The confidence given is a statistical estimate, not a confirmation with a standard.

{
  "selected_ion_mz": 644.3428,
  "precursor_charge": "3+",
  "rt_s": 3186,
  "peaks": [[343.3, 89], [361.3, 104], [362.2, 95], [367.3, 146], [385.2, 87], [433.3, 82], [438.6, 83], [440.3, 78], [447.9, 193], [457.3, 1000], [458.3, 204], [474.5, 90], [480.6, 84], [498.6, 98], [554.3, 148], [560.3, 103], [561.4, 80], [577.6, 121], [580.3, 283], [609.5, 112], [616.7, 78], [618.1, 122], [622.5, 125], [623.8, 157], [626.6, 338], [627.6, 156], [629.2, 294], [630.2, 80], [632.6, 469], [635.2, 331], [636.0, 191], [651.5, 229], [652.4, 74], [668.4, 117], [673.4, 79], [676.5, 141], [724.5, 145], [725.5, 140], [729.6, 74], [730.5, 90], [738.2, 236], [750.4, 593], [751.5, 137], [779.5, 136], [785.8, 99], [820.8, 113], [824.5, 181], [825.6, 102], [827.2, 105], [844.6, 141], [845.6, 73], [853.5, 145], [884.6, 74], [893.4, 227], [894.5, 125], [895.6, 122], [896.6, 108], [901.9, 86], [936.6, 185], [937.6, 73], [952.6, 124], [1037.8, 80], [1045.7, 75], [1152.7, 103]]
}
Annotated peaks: y3 +TNK 362.2, y4 +A 433.3, y5 +F 580.3, y7 +VA 750.4, y8 +W 936.6, y9 +T 1037.8, y10 +D 1152.7, y13^2+ +PPK 738.2, y15^2+ +VN 844.6, b3 +RSV 343.3, b4 +N 457.3, b5 +P 554.3, b7 +PK 779.5, b8^2+ +D 447.9, b9^2+ +T 498.6, b12^2+ +WVA 676.5, b4-NH3 440.3, y6 or b6 651.5, b4 isotope 458.3, y7 isotope 751.5, y8 isotope 937.6
First choice: RSVNPPKDTWVAFATNK
Conf.: 99%
Calculated mass: 1930.0061 Da | Error: +0.2 ppm | Explained intensity: 43% | Cleavages seen: 11 of 16 | Protein match: UPF0637 protein NWMN_0972 (NWMN_0972, A6QFW2) | Position in protein: 63-79 | Species: Staphylococcus aureus | Observed mass: 1930.007 Da

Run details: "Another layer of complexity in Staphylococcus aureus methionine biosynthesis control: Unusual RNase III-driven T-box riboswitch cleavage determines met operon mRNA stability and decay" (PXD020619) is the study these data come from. Sample: Staphylococcus aureus subsp. aureus str. Newman. Experimental condition: strain: Newman; material: cells; medium: chemically defined medium without methionine; treatment: methionine addition after methionine deprivation; dose: 10 mM methionine; time: 60 min after methionine addition; method: Orbitrap Elite, label-free. Digestion of the proteins employed trypsin. These are CID spectra. Expect fragment mass errors of up to 0.5 m/z.